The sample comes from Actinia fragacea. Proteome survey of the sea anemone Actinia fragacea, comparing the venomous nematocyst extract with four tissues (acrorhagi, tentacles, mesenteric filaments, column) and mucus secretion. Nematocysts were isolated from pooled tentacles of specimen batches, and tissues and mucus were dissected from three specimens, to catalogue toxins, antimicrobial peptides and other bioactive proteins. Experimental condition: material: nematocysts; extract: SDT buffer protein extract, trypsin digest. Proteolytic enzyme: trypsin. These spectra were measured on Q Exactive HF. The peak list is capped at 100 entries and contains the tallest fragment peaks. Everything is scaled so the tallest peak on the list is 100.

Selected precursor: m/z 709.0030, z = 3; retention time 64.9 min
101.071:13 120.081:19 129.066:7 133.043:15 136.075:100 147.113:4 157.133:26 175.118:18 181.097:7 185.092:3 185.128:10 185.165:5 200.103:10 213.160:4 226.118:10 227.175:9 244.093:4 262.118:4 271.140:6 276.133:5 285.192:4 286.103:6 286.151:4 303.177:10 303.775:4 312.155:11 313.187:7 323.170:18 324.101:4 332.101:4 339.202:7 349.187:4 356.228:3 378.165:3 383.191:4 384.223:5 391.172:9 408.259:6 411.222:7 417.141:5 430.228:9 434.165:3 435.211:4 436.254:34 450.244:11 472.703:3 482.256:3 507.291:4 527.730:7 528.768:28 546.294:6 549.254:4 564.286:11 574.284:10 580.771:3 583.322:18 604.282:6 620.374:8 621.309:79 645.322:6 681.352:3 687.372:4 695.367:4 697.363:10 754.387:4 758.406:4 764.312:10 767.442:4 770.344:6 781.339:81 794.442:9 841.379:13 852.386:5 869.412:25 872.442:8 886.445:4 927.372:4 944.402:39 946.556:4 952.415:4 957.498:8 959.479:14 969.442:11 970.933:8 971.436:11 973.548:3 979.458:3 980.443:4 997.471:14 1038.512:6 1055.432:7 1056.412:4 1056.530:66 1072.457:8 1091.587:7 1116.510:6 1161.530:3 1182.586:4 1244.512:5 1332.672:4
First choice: ALPPQIFNGDQYC(cam)GNFQR (very high)
Elemental formula: C94H137N27O28S
Intensity explained: 58%
Bond coverage: 13 of 17
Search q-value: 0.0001
Precursor neutral mass: 2123.987 Da
Order taken from the database: A1-L2, P3-Q5, G9-D10
Annotation: 136.075 imm Y, 781.339 y6+, 621.309 y5+, 944.402 y7+, 436.254 internal LPPQ, 157.133 a2+, 120.081 imm F, 583.322 internal PPQIF, 175.118 y1+, 323.170 internal PPQ, 133.043 imm C(cam), 101.071 imm Q, 971.436 y16++ isotope, 564.286 y4+, 450.244 y3+, 226.118 internal PQ, 697.363 internal PPQIFN, 185.128 b2+, 303.177 y2+, 764.312 y6-NH3+, 391.172 y6++, 970.933 y16++, 1072.457 y8+, 620.374 b6+, 1055.432 y8-NH3+, 339.202 internal PQI, 604.282 y5-NH3+, 276.133 internal FQ, 1244.512 y10+, 262.118 internal FN, 507.291 b5+, 286.151 y2-NH3+, 767.442 b7+, 332.101 internal C(cam)GN, 324.101 internal YC(cam), 927.372 y7-NH3+, 244.093 internal DQ, 434.165 internal FNGD, 472.703 y7++